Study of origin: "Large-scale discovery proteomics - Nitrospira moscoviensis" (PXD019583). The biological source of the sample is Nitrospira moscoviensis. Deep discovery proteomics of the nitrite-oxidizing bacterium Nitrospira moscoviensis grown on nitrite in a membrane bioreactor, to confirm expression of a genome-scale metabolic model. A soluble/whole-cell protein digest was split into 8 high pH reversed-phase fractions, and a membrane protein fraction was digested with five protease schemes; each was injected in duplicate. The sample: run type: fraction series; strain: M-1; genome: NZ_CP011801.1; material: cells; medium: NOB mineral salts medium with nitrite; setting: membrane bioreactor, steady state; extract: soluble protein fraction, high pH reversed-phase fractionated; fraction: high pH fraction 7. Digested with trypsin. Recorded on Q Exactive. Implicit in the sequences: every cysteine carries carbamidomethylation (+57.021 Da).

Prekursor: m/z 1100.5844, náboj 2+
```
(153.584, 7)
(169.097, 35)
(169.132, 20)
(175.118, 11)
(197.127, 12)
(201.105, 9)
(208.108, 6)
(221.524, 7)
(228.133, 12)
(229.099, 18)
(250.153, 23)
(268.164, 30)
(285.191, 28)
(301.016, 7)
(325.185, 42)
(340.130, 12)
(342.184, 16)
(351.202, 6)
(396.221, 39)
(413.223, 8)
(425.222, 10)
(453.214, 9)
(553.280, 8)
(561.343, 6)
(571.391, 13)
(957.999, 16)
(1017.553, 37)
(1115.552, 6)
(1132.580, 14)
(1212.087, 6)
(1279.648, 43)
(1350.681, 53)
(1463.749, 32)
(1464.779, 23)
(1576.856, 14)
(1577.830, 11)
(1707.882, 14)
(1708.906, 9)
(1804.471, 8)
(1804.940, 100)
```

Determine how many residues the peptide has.
Its length is 20 residues.

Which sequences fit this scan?
APVQPMLLAFDSETEALLVR
Conf.: 0.99

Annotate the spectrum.
- 175.118: y1
- 571.391: y5
- 1017.553: y9
- 1132.580: y10
- 1279.648: y11
- 1350.681: y12
- 1463.749: y13
- 1576.856: y14
- 1707.882: y15
- 1804.940: y16
- 169.097: b2
- 268.164: b3
- 396.221: b4
- 1115.552: y10-NH3
- 957.999: y17-H2O++
- 250.153: b3-H2O
- 169.132: int(PV-CO)
- 197.127: int(PV)
- 201.105: int(PM-CO)
- 228.133: int(VQ)
- 229.099: int(PM)
- 325.185: int(PVQ)
- 342.184: int(PML)
- 553.280: int(PVQPM)

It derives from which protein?
Uncharacterized protein (NITMOv2_1962, A0A0K2GBY4), residues 31 to 50.

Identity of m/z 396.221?
The signal at m/z 396.221 is annotated b4: the first 4 residues (APVQ), charge 1+.

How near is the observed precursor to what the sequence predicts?
The calculated m/z is 1100.5877, so the error is -3.0 ppm.

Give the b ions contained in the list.
b2, b3 and b4.